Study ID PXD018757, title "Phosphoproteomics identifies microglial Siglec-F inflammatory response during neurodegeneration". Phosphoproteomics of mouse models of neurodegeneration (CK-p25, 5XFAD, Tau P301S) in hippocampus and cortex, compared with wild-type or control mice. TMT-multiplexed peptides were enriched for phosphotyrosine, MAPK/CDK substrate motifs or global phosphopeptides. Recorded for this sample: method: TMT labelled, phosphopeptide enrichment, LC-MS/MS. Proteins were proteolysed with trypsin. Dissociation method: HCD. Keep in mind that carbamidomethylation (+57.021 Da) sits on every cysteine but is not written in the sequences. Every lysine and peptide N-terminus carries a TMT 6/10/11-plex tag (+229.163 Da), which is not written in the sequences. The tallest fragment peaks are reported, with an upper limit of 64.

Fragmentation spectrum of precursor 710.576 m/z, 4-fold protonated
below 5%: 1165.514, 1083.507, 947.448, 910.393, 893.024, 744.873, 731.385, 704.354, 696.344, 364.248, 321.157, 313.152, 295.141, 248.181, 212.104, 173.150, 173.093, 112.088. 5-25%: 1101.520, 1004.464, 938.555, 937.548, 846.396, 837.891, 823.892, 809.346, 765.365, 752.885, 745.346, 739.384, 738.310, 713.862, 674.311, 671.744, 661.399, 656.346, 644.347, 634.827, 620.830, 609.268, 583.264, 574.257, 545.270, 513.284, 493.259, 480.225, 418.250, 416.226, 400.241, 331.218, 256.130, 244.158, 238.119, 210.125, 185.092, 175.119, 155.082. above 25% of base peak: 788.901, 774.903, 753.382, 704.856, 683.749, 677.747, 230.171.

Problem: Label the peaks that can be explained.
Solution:
- 112.088: R-NH3 immonium
- 155.082: PG internal
- 173.093: TA internal
- 175.119: y_1
- 185.092: SP internal
- 230.171: tag ion
- 238.119: PGT-H2O internal
- 256.130: PGT internal
- 331.218: b_1
- 400.241: b_2-H2O
- 416.226: y_4-CH4SO
- 418.250: b_2
- 480.225: y_4
- 513.284: b_7++
- 545.270: y_5-CH4SO
- 574.257: y_11-H2O++
- 583.264: y_11++
- 609.268: y_5
- 634.827: b_9++
- 644.347: b_4
- 674.311: y_6-CH4SO
- 696.344: PQRENA internal
- 704.856: b_11-H3PO4++
- 738.310: y_6
- 745.346: y_7-CH4SO
- 753.382: b_12-H3PO4++
- 788.901: b_13-H3PO4++
- 809.346: y_7
- 837.891: b_13++
- 846.396: y_8-CH4SO
- 910.393: y_8
- 947.448: y_9-CH4SO
- 1004.464: y_10-CH4SO
- 1101.520: y_11-CH4SO
- 1165.514: y_11

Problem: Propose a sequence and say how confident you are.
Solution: TSPEPQRENAS[+79.9663]PAPGTTAEEAM[+15.9949]SR
Certainty: 99%

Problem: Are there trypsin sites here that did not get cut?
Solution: The missed-cleavage count is 1, with no cut after R7.

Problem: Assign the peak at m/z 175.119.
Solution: m/z 175.119 is due to y_1, that is, the last residue (R), charge 1+.

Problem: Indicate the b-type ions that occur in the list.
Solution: b1, b2, b4, b7, b9 and b13.